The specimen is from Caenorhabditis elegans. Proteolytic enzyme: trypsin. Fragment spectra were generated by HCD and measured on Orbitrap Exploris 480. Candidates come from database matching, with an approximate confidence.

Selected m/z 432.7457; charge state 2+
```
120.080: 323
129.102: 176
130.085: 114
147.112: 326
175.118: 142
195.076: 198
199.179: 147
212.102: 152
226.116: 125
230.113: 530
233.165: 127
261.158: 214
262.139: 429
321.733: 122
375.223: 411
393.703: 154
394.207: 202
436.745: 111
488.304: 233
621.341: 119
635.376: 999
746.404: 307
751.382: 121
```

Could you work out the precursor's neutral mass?
That works out to 863.477 Da: (m/z − 1.00728) × 2.

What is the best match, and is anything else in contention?
  TQFLLDK (confidence 99%)

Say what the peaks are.
- immonium F, 120.080
- y1-H2O+, 129.102
- y1-NH3+, 130.085
- y1+, 147.112
- b2-H2O+, 212.102
- b2+, 230.113
- int FL-CO, 233.165
- int FL, 261.158
- y2+, 262.139
- y3+, 375.223
- y4+, 488.304
- y5+, 635.376
- y6-NH3+, 746.404